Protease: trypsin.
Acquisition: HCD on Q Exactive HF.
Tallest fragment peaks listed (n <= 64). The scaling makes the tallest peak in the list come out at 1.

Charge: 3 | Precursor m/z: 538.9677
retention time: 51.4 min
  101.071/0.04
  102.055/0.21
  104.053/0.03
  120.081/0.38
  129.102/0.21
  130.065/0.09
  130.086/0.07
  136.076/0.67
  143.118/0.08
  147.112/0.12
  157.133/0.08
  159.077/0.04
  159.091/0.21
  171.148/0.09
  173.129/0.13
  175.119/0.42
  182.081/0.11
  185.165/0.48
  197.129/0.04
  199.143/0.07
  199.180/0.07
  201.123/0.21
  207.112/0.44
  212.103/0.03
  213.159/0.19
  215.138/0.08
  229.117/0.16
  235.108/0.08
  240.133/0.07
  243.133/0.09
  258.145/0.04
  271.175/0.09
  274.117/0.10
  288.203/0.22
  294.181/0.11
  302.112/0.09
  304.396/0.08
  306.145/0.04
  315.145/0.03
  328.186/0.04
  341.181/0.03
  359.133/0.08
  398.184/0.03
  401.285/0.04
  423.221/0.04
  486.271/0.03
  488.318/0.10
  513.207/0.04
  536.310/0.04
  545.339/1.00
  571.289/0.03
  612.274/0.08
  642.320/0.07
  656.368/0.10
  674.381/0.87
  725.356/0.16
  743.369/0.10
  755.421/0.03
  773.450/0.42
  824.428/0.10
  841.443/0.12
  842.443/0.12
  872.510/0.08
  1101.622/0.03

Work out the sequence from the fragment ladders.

The 3+ precursor at m/z 538.9677 corresponds to a neutral mass of 1613.881 Da.

y ions: C-terminus first, starting mass water plus a proton (19.018):
y1 175.119: +156.101 = R
y2 288.203: +113.084 = L/I
y3 401.285: +113.082 = L/I
y4 488.318: +87.033 = S
y5 545.339: +57.021 = G
y6 674.381: +129.042 = E
y7 773.450: +99.069 = V
y8 872.510: +99.060 = V
y? 1101.622: +229.112 = a gap that fits Q + T (order open)
Between the last y ion and the whole peptide (MH+): 513.27 = a gap (residues unknown)

The b series is read from the N-terminus and starts from a proton (1.007):
b2 213.159: +212.152 = a gap that fits L/I + V (order open)
b3 328.186: +115.027 = D
b5 571.289: +243.103 = a gap that fits D + K, or D + Q, or E + N, or G + W (order open)
b6 642.320: +71.031 = A
b7 743.369: +101.049 = T
b8 842.443: +99.074 = V

Joining the ladders at b 328.186 and y 1101.622: 186.09 = W
Joining the ladders at b 571.289 and y 1101.622: 57.02 = G

Together the steps give {212.152}DWGATVVEGSLLR, with each open stretch written as its mass. L is written for L/I.

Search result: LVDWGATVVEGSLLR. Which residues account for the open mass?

Gap 212.152 -> LV (212.152)
Total: 1613.878 Da calculated, 1613.881 Da from the precursor.

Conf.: near certain
Interpreted peaks: 175.119 [y1], 288.203 [y2], 401.285 [y3], 488.318 [y4], 545.339 [y5], 674.381 [y6], 773.450 [y7], 872.510 [y8], 1101.622 [y11], 213.159 [b2], 328.186 [b3], 571.289 [b5], 642.320 [b6], 743.369 [b7], 842.443 [b8], 271.175 [y2-NH3], 656.368 [y6-H2O], 725.356 [b7-H2O], 824.428 [b8-H2O], 185.165 [a2], 171.148 [internal VV-CO], 173.129 [internal TV-CO], 199.143 [internal VV], 201.123 [internal TV], 229.117 [internal VE], 240.133 [internal GSL-H2O], 258.145 [internal GSL], 274.117 [internal DW-CO], 302.112 [internal DW], 315.145 [internal WGA], 359.133 [internal DWG], 102.055 [E immonium], 159.091 [W immonium]